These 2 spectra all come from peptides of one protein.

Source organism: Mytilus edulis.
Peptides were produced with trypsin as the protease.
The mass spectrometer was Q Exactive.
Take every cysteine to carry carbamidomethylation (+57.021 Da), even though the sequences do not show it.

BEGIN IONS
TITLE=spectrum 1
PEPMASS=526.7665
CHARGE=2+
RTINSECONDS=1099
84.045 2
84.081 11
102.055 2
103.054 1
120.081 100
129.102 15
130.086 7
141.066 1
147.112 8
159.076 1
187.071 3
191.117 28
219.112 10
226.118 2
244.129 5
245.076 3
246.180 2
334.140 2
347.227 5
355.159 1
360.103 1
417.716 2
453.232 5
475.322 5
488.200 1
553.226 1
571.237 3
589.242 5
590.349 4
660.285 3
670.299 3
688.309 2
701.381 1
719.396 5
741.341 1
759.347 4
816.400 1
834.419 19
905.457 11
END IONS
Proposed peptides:
#1 FADEDKTVK, probability 99%
Fragment annotation:
84.045	E-H2O immonium
84.081	K-NH3 immonium
102.055	E immonium
120.081	F immonium
129.102	y1-H2O
130.086	y1-NH3
147.112	y1
159.076	int(AD-CO)
187.071	int(AD)
191.117	a2
219.112	b2
244.129	int(DK)
245.076	int(DE)
246.180	y2
334.140	b3
347.227	y3
360.103	int(DED)
417.716	y7 2+
453.232	y8 2+
475.322	y4
488.200	int(DEDK)
590.349	y5
701.381	y6-H2O
719.396	y6
834.419	y7
905.457	y8

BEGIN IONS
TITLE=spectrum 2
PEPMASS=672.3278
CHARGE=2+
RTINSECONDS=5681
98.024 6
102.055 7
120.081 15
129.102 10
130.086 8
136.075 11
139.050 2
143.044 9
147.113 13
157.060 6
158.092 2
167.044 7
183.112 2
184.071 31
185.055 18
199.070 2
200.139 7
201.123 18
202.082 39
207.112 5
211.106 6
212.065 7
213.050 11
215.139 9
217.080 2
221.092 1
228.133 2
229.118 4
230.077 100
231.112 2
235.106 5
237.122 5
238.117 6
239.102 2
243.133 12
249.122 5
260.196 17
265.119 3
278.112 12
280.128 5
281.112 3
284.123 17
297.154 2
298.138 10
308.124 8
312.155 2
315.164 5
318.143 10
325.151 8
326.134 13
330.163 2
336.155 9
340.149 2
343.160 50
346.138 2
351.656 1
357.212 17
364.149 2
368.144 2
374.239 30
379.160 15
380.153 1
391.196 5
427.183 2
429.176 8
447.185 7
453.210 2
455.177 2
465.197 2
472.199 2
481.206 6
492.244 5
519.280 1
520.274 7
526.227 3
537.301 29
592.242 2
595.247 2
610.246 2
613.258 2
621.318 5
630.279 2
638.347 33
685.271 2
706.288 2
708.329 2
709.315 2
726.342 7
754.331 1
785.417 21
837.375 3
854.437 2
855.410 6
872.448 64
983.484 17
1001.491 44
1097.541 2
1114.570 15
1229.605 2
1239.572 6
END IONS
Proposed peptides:
#1 NDLESFTYNLK, probability 99%
Fragment annotation:
102.055	E immonium
120.081	F immonium
129.102	y1-H2O
130.086	y1-NH3
136.075	Y immonium
147.113	y1
199.070	int(ES-H2O)
200.139	int(NL-CO)
201.123	int(DL-CO)
202.082	a2
207.112	int(SF-CO)
212.065	b2-H2O
213.050	b2-NH3
215.139	int(LE-CO)
217.080	int(ES)
228.133	int(NL)
229.118	int(DL)
230.077	b2
231.112	int(FT-H2O)
235.106	int(SF)
237.122	int(TY-CO)
243.133	int(LE)
249.122	int(FT)
260.196	y2
265.119	int(TY)
278.112	int(YN)
312.155	int(LES-H2O)
315.164	a3
318.143	int(SFT-H2O)
325.151	b3-H2O
326.134	b3-NH3
330.163	int(LES)
336.155	int(SFT)
343.160	b3
346.138	int(ESF-H2O)
357.212	y3-NH3
364.149	int(ESF)
374.239	y3
379.160	int(TYN)
391.196	int(YNL)
455.177	b4-NH3
465.197	int(ESFT)
472.199	b4
492.244	y8-H2O 2+
520.274	y4-NH3
526.227	int(FTYN)
537.301	y4
621.318	y5-NH3
638.347	y5
785.417	y6
854.437	y7-H2O
872.448	y7
983.484	y8-H2O
1001.491	y8
1097.541	y9-NH3
1114.570	y9
1229.605	y10

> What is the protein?
HSPA5 (MEDL_40066, A0A8S3T5E1).

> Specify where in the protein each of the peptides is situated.
FADEDKTVK (565-573), NDLESFTYNLK (580-590).

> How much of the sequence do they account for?
3% of the protein: 20 of 679 residues.